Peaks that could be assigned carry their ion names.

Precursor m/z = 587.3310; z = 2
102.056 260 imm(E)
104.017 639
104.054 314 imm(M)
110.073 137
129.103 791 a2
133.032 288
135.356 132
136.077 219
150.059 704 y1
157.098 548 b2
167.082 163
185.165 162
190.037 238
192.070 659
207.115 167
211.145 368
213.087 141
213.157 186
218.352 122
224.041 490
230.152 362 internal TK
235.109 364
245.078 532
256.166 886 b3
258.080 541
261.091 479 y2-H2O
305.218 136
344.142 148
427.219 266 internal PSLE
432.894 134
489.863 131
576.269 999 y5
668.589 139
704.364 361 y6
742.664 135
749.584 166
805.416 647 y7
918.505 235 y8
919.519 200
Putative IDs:
- VGVLTKPSLEM, probability 0.99
PTMs: none | Theoretical neutral mass: 1172.6475 Da | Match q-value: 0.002 | Peptide ends: one end was not made by the enzyme

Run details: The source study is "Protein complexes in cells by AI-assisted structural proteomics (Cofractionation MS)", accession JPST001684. Sample: Bacillus subtilis subsp. subtilis str. 168. Sample details: strain: 168. Proteolysis was carried out with trypsin. Mass spectrometer: Q Exactive.